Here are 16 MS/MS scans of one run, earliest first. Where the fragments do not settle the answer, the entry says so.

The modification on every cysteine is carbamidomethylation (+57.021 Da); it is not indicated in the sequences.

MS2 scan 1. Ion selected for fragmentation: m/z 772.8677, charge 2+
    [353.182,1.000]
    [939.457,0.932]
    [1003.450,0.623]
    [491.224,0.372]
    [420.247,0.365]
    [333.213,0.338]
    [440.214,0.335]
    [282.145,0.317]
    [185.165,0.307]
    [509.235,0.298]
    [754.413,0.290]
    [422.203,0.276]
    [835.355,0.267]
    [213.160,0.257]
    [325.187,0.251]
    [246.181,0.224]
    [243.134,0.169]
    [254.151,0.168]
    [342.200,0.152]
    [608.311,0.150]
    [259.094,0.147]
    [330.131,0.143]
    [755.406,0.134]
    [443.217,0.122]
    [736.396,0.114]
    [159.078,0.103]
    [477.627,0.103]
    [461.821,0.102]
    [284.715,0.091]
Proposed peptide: VLEEAPAPGM[Oxidation]TEER - fairly confident
Precursor error: +1.3 ppm
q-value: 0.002
From protein: Acetyl-CoA carboxylase, biotin carboxylase subunit (accC, Q1LQT2)
Assigned peaks: {"835.355": "y7", "1003.450": "y9", "213.160": "b2", "342.200": "b3", "939.457": "y9-CH4SO", "185.165": "a2"}

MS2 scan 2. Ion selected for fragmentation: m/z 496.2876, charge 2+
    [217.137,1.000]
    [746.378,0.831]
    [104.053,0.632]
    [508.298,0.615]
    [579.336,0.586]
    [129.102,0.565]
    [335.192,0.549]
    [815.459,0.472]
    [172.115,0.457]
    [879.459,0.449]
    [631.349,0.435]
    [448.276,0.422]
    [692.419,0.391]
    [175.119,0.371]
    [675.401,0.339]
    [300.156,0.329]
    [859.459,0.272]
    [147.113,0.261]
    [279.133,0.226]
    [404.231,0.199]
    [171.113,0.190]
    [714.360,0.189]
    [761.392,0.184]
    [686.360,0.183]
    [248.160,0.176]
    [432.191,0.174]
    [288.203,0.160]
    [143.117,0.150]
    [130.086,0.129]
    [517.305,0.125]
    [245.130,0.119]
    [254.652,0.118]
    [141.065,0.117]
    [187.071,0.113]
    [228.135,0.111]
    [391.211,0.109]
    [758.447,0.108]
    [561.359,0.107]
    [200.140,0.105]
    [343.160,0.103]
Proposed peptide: ADLLAPHVR - confident
Precursor error: -0.4 ppm
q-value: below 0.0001
From protein: 3-dehydroquinate synthase (aroB, Q1LI88)
Assigned peaks: {"175.119": "y1", "508.298": "y4", "254.652": "y4^2", "579.336": "y5", "692.419": "y6", "187.071": "b2", "300.156": "b3"}
Probably co-isolated: LGM[Oxidation]NIISTK (2+), giving y1 147.113, b2 171.113, y2 248.160, y3 335.192, b4 432.191, y4 448.276, y5 561.359, y6 675.401, y8 879.459

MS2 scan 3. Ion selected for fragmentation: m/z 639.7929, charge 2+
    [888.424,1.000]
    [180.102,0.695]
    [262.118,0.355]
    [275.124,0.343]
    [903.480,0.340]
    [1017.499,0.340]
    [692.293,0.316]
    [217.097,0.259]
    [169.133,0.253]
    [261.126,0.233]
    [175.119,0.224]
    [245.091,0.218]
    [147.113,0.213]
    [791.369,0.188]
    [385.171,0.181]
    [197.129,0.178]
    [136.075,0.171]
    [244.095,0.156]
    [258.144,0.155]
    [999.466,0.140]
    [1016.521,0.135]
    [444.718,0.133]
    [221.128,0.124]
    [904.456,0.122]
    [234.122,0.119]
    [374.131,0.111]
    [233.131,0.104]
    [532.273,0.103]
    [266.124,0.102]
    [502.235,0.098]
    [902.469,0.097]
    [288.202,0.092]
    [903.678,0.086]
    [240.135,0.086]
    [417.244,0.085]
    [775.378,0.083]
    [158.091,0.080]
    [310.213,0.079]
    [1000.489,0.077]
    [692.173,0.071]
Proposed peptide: FNEPVCDELR - confident
Precursor error: +0.2 ppm
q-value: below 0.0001
From protein: 6,7-dimethyl-8-ribityllumazine synthase (ribH, Q1LJV9)
Assigned peaks: {"175.119": "y1", "288.202": "y2", "417.244": "y3", "532.273": "y4", "692.293": "y5", "791.369": "y6", "888.424": "y7", "444.718": "y7^2", "262.118": "b2", "158.091": "y1-NH3", "999.466": "y8-H2O", "245.091": "b2-NH3", "374.131": "b3-NH3", "234.122": "a2"}

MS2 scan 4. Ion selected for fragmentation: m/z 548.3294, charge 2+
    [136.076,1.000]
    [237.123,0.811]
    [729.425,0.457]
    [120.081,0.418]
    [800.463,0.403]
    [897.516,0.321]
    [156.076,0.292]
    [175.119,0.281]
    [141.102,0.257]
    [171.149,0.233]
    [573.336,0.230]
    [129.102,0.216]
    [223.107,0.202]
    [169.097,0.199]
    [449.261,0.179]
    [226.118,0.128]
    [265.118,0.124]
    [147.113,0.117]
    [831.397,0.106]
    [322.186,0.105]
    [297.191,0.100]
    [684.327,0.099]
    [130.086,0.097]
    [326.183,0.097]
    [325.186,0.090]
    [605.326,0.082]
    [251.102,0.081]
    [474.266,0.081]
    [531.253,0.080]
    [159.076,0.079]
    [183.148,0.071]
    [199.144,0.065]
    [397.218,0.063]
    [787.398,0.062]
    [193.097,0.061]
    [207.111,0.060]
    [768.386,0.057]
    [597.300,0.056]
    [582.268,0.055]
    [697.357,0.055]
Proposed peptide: VVPAGVVEVAR - confident
Precursor error: -0.5 ppm
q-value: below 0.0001
From protein: Uncharacterized protein (Rmet_3421, Q1LHT3)
Assigned peaks: {"175.119": "y1", "474.266": "y4", "573.336": "y5", "729.425": "y7", "800.463": "y8", "897.516": "y9", "449.261": "y9^2", "199.144": "b2", "171.149": "a2", "226.118": "int PAG", "325.186": "int VPAG"}
Probably co-isolated: TYFSAEAGLH (2+), giving y1 156.076, b2 265.118, y3 326.183, y4 397.218, y6 597.300, y7 684.327, y8 831.397

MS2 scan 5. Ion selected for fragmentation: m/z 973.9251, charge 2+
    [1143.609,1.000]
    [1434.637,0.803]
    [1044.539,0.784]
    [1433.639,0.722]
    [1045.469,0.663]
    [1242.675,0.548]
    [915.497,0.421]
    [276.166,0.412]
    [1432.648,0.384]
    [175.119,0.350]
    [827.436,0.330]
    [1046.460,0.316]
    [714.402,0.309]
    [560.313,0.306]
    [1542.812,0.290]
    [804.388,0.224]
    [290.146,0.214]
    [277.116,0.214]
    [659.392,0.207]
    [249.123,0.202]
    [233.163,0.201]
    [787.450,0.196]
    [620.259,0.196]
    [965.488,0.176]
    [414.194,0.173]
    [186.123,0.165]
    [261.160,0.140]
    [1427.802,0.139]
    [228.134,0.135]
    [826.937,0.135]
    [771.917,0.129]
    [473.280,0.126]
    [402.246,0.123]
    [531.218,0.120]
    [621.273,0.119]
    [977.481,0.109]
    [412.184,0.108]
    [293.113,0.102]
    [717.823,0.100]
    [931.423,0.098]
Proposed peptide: FIYETTM[Oxidation]PNVDASGDDR - fairly confident
Precursor error: -0.4 ppm
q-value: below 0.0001
From protein: DUF1857 family protein (Rmet_1392, Q1LNK1)
Assigned peaks: {"175.119": "y1", "290.146": "y2", "620.259": "y6", "261.160": "b2", "531.218": "y5-H2O", "233.163": "a2"}

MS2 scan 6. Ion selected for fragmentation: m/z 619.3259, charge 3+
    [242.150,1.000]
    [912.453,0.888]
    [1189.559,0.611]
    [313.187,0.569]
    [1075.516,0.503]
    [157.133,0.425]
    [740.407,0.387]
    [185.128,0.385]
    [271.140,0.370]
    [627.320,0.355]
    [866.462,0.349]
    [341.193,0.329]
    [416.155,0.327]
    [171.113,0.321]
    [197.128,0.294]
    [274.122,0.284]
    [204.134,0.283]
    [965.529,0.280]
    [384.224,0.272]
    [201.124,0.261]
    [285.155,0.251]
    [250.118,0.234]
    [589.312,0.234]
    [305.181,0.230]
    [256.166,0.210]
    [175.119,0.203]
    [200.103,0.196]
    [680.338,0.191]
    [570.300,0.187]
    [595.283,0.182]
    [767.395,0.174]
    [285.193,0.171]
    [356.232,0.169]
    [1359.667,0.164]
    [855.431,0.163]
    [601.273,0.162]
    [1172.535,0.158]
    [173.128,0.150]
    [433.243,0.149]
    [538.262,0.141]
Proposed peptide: GAIAALGINYGDLGHQTGK - confident
Precursor error: -1.6 ppm
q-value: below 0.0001
From protein: ABC transporter, periplasmic substrate-binding protein (Rmet_1211, Q1LP29)
Assigned peaks: {"204.134": "y2", "305.181": "y3", "433.243": "y4", "570.300": "y5", "627.320": "y6", "740.407": "y7", "855.431": "y8", "912.453": "y9", "1075.516": "y10", "538.262": "y10^2", "1189.559": "y11", "595.283": "y11^2", "1359.667": "y13", "680.338": "y13^2", "242.150": "b3", "313.187": "b4", "384.224": "b5", "1172.535": "y11-NH3", "767.395": "b16-H2O^2", "285.193": "a4", "356.232": "a5", "157.133": "int AI-CO", "171.113": "int LG", "185.128": "int AI", "256.166": "int AIA", "285.155": "int GIN"}

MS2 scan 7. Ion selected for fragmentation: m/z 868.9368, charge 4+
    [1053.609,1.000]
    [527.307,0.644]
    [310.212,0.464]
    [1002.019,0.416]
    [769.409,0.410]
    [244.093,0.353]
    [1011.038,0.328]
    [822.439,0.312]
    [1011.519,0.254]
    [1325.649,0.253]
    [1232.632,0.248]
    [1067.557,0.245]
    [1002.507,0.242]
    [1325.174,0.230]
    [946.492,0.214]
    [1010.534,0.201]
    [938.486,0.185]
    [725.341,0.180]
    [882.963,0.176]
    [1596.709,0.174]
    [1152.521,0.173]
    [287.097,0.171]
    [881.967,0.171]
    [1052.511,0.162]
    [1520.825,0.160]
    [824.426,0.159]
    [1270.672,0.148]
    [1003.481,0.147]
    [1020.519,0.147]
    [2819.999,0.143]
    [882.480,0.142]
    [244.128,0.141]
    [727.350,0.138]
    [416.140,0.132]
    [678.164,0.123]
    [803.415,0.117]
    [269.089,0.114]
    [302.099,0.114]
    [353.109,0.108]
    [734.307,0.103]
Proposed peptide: GDNEPIVVGEDTNIQEGSVLHTDPGRPLTLGDK - fairly confident
Precursor error: +1.8 ppm
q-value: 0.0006
From protein: Carbonic anhydrase/acetyltransferase, isoleucine patch superfamily (paaY, Q1LPI1)
Assigned peaks: {"1053.609": "y10", "527.307": "y10^2", "881.967": "y17^2", "946.492": "y18^2", "1010.534": "y19^2", "1325.174": "y25^2", "287.097": "b3", "416.140": "b4", "725.341": "b7", "824.426": "b8", "244.128": "y2-H2O", "1002.019": "y19-NH3^2", "269.089": "b3-H2O", "244.093": "int NE", "302.099": "int GED", "310.212": "int PIV", "1011.038": "y19^2 M+1"}

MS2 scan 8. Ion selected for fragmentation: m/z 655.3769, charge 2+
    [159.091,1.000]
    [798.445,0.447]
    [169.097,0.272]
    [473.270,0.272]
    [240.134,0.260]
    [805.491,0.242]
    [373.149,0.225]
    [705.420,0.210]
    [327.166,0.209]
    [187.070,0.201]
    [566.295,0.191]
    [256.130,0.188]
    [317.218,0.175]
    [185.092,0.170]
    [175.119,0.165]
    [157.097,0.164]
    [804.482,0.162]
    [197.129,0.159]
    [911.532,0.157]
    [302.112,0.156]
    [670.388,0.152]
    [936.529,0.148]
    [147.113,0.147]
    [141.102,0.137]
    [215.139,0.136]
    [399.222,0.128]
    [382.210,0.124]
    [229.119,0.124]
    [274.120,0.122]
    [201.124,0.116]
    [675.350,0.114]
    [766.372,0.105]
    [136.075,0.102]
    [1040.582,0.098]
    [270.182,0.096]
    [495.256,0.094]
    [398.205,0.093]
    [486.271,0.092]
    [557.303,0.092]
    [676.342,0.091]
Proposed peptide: LGVEIGALAPVDR - confident
Precursor error: -0.7 ppm
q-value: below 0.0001
From protein: Fido domain-containing protein (Rmet_4648, Q1LEB6)
Assigned peaks: {"175.119": "y1", "486.271": "y4", "557.303": "y5", "670.388": "y6", "798.445": "y8", "911.532": "y9", "1040.582": "y10", "270.182": "b3", "399.222": "b4"}
Probably co-isolated: ADWMVTSSIGLK (2+), giving y1 147.113, b2 187.070, y3 317.218, b3 373.149, y7 705.420, y8 804.482

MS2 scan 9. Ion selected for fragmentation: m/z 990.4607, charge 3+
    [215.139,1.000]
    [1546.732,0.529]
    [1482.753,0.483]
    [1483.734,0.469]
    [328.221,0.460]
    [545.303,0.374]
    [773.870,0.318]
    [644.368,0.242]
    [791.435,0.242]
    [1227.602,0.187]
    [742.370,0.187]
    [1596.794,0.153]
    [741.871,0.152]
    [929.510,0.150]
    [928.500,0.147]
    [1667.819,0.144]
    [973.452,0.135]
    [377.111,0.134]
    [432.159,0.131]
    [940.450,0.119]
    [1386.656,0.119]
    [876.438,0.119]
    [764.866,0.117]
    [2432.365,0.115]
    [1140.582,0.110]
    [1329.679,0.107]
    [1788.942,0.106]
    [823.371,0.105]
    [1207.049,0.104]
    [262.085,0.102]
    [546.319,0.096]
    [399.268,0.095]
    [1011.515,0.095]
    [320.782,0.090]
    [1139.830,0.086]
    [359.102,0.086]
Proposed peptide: TLLACGVDTCFANPGTSEM[Oxidation]HFVAALDR - fairly confident
Precursor error: +2.9 ppm
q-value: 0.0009
From protein: Thiamine pyrophosphate(TPP)-requiring enzyme (Rmet_3896, Q1LGG2)
Assigned peaks: {"545.303": "y5", "644.368": "y6", "791.435": "y7", "928.500": "y8", "1546.732": "y14", "773.870": "y14^2", "215.139": "b2", "328.221": "b3", "1140.582": "y10-CH4SO", "741.871": "y14-CH4SO^2", "764.866": "y14-H2O^2", "1667.819": "y16-CH4SO", "262.085": "int TC", "359.102": "int DTC-H2O", "377.111": "int DTC", "742.370": "y14-CH4SO^2 M+1", "929.510": "y8 M+1"}

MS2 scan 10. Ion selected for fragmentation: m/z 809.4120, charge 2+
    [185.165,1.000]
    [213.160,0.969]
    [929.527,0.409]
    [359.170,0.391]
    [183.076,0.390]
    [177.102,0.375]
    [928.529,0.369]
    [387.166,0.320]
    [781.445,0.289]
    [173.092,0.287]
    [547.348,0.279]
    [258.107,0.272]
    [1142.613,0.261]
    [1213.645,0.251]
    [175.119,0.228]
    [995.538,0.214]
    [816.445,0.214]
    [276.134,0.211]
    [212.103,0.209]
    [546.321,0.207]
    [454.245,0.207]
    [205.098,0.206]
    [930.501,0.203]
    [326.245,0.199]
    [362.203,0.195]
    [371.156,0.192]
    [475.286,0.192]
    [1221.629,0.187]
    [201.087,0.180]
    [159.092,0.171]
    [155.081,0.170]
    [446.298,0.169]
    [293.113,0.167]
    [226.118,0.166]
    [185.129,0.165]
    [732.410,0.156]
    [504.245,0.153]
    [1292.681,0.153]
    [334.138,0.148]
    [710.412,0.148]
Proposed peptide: EAGFAFDVAYTSVLK - confident
Precursor error: +0.5 ppm
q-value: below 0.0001
From protein: 2,3-bisphosphoglycerate-dependent phosphoglycerate mutase (gpmA, Q1LRT9)
Assigned peaks: {"446.298": "y4", "547.348": "y5", "710.412": "y6", "781.445": "y7", "995.538": "y9", "1142.613": "y10", "1213.645": "y11", "201.087": "b2", "258.107": "b3", "183.076": "b2-H2O", "387.166": "b4-H2O", "173.092": "a2", "276.134": "int AGF", "334.138": "int AFD"}

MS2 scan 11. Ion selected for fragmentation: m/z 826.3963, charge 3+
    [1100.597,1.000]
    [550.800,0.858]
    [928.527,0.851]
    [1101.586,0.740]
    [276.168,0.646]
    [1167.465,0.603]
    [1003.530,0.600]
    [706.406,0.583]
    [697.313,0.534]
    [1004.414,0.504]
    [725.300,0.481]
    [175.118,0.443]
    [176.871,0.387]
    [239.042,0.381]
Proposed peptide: QLSLYNQDDDANPPAEWVVFR - tentative
Assigned peaks: {"175.118": "y1", "706.406": "y5", "1003.530": "y8", "1100.597": "y9", "550.800": "y9^2"}

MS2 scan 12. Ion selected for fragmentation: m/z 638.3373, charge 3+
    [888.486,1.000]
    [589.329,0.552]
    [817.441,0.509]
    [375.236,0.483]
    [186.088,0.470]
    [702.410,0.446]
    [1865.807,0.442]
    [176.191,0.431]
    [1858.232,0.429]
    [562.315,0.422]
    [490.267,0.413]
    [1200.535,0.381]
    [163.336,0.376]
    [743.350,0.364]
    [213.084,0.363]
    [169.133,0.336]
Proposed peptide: GAGAEPTASAVIADLVDVTR - fairly confident
Precursor error: -0.1 ppm
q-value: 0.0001
From protein: Homoserine dehydrogenase (thrA, Q1LLY1)
Assigned peaks: {"375.236": "y3", "490.267": "y4", "589.329": "y5", "702.410": "y6", "817.441": "y7", "888.486": "y8", "186.088": "b3"}

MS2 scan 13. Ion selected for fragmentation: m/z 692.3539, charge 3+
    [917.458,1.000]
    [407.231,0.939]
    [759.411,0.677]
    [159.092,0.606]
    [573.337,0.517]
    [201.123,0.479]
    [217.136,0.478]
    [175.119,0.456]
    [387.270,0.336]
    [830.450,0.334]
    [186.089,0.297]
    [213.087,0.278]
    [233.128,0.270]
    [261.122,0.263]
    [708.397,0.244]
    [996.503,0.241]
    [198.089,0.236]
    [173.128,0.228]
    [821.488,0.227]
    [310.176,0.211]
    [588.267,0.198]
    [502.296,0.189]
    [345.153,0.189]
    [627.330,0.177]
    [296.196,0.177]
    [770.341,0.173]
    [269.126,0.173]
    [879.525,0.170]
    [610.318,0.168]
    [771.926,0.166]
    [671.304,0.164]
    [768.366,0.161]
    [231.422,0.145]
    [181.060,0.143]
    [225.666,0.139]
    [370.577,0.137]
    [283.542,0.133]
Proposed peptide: FPDVETLDLQSAWADVLR - fairly confident
Precursor error: +1.3 ppm
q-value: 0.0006
From protein: Segregation and condensation protein A (scpA, Q1LJN0)
Assigned peaks: {"175.119": "y1", "387.270": "y3", "502.296": "y4", "573.337": "y5", "759.411": "y6", "830.450": "y7", "588.267": "b5", "671.304": "b6-H2O", "217.136": "a2", "345.153": "int SAW", "159.092": "Imm-W"}

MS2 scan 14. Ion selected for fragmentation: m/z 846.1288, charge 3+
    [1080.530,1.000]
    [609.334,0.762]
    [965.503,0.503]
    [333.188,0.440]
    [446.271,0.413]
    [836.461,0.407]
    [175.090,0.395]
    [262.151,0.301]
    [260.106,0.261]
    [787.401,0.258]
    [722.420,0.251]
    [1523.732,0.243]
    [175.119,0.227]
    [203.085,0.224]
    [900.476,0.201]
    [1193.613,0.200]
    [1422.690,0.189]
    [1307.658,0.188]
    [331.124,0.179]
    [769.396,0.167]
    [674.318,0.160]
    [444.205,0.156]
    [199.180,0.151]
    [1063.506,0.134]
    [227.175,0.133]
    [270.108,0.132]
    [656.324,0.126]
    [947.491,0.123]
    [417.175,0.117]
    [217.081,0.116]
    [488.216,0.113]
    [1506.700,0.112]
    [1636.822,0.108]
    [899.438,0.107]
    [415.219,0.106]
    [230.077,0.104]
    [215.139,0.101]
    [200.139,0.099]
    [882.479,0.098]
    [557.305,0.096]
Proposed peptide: LPIQTCWPGDAAPLITWGLVVTK - tentative
Assigned peaks: {"899.438": "b7", "215.139": "y4-NH3^2"}
Probably co-isolated: AMGLDSVLIITDNLDENLYLASR (3+), giving y1 175.119, b2 203.085, b3 260.106, y2 262.151, y3 333.188, y4 446.271, b5 488.216, y5 609.334, b7 674.318, y6 722.420, b8 787.401, y7 836.461, y8 965.503, y9 1080.530, y10 1193.613, y11 1307.658, y12 1422.690, y13 1523.732, y14 1636.822

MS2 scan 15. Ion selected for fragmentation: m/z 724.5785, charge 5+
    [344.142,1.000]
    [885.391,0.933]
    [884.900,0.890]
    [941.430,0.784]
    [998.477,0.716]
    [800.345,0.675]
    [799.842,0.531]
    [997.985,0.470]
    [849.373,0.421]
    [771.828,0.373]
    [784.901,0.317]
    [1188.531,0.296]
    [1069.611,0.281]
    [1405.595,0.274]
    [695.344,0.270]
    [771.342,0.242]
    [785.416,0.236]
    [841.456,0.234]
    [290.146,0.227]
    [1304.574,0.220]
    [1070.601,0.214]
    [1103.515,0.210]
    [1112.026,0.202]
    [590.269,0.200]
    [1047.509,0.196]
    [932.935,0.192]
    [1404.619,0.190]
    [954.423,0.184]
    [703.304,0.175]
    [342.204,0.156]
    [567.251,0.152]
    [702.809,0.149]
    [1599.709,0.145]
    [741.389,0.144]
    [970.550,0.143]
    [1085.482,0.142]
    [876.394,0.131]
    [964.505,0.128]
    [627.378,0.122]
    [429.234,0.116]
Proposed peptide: LDDLVSKLQGITLEVIIAVGHTDSFGSDKYNDR - fairly confident
Precursor error: -0.4 ppm
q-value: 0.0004
From protein: Outer membrane protein or related peptidoglycan-associated (Lipo)protein (ompA, Q1LQH8)
Assigned peaks: {"290.146": "y2", "567.251": "y4", "695.344": "y5", "954.423": "y8", "1188.531": "y10", "1404.619": "y12", "702.809": "y12^2", "771.342": "y13^2", "799.842": "y14^2", "849.373": "y15^2", "884.900": "y16^2", "590.269": "y16^3", "941.430": "y17^2", "997.985": "y18^2", "1047.509": "y19^2", "1112.026": "y20^2", "344.142": "b3", "876.394": "y16-NH3^2", "932.935": "y17-NH3^2", "1103.515": "y20-NH3^2", "342.204": "int LEV", "703.304": "y12^2 M+1", "800.345": "y14^2 M+1"}

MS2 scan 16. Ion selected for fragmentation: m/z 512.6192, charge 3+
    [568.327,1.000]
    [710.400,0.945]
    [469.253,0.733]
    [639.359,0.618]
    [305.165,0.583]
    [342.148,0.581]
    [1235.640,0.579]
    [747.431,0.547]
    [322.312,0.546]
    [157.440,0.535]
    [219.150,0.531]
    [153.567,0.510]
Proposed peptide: FYFVGVIAAVFFR - fairly confident
Precursor error: +1.4 ppm
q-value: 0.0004
From protein: Serine protease (Rmet_0847, Q1LQ43)
Assigned peaks: {"469.253": "y3", "568.327": "y4", "639.359": "y5", "710.400": "y6", "305.165": "y2-NH3"}

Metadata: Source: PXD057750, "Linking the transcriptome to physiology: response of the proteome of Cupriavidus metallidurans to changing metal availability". Species sampled: Cupriavidus metallidurans CH34. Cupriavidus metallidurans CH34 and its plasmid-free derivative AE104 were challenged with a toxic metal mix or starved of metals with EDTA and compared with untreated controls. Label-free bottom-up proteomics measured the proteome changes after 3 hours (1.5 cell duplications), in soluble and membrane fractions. The sample: medium: Tris-buffered mineral salt medium with sodium gluconate. The protease used was trypsin. Mass spectrometer: Orbitrap Exploris 480. Fragmentation method: HCD.